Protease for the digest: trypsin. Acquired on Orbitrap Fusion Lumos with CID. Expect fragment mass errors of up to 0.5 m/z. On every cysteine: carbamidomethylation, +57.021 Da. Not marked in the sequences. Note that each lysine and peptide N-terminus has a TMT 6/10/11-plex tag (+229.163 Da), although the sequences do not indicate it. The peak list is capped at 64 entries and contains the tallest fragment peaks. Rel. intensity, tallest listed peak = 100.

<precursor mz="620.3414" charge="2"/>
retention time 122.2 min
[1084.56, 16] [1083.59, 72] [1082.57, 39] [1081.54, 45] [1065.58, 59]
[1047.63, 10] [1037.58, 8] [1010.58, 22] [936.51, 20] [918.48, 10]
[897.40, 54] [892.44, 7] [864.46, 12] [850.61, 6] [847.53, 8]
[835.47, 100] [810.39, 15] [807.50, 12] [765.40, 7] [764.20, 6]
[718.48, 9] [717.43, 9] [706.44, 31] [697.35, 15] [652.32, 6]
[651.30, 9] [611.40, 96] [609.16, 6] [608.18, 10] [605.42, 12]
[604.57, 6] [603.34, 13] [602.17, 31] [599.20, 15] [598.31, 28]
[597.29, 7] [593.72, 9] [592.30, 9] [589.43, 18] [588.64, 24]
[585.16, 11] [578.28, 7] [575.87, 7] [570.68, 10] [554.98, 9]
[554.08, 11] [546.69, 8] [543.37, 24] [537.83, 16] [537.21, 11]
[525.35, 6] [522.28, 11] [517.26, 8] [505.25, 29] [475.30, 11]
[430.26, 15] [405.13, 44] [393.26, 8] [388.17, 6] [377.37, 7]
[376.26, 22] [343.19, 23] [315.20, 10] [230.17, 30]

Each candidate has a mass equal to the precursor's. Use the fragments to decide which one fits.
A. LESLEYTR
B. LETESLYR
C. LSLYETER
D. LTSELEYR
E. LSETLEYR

Best fit: C
Matched fragment ions of the b and y series: 3 for A, 4 for B, 11 for C, 3 for D and 5 for E.

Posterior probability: 99%
Peak assignments: {"315.20": "a1", "343.19": "b1", "388.17": "y3-NH3", "405.13": "y3", "430.26": "b2", "517.26": "y4-NH3", "525.35": "b3-H2O", "543.37": "b3", "611.40": "prec-H2O 2+", "697.35": "y5", "706.44": "b4", "807.50": "a5", "810.39": "y6", "835.47": "b5", "897.40": "y7", "918.48": "b6-H2O", "936.51": "b6", "1037.58": "a7", "1047.63": "b7-H2O", "1065.58": "b7"}